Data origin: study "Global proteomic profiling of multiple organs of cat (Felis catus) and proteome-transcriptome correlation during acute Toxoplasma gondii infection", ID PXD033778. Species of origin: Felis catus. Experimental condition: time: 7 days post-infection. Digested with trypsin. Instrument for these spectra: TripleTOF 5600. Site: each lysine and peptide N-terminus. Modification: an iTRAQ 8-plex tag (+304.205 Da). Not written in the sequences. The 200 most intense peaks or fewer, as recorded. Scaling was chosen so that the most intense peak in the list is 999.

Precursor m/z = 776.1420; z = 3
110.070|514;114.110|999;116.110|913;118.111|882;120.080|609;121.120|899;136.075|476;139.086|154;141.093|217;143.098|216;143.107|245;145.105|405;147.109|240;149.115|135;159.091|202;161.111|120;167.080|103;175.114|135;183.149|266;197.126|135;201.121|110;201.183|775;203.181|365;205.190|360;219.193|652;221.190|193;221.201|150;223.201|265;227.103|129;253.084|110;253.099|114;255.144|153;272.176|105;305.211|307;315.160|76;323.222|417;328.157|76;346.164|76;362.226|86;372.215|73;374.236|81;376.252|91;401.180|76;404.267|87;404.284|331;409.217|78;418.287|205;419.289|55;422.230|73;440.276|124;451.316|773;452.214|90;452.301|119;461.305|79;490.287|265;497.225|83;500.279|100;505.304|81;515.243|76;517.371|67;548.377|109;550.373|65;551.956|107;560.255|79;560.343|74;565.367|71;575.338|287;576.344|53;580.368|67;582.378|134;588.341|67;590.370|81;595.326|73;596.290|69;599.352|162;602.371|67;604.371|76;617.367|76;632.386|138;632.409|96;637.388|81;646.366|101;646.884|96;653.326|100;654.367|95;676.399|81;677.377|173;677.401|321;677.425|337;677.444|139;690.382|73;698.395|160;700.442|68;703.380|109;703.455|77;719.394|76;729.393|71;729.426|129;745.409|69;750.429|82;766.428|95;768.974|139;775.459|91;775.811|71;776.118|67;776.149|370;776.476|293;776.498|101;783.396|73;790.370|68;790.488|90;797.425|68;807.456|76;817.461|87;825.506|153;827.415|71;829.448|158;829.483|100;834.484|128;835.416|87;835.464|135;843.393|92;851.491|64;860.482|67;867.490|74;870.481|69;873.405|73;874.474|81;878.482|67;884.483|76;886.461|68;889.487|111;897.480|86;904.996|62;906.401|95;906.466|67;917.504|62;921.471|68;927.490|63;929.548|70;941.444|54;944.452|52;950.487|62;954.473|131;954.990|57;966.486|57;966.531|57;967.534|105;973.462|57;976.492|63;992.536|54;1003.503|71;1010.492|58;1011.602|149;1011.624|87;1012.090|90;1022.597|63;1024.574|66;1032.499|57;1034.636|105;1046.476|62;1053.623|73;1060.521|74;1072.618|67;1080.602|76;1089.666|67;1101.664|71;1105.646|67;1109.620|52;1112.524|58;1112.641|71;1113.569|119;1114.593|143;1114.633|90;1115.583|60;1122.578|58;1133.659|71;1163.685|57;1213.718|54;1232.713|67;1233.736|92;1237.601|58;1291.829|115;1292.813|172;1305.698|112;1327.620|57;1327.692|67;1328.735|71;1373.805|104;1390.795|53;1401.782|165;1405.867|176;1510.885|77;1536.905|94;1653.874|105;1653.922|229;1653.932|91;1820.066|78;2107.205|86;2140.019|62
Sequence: VLDKVELMLPEK
Confidence in the match: firm
Also possible: none
Modified residues: only the fixed ones | Calculated mass: 2325.4110 Da | Mass error: -2.9 ppm | Explained intensity: 24% | Backbone bonds with an ion: 10 of 11 | Organism: Felis catus | Observed mass: 2325.404 Da
Peak labels: 114.11 tag reporter; 116.11 tag reporter; 118.11 tag reporter; 121.12 tag reporter; 305.21 intact tag; 404.28 b1; 451.32 y1; 517.37 b2; 580.37 y2; 582.38 b5^2; 632.39 b3; 677.43 y3; 703.46 b7^2; 768.97 b8^2; 790.49 y4; 825.51 b9^2; 929.55 b11-H2O^2; 1034.64 y6; 1292.81 b6; 1405.87 b7; 1536.91 b8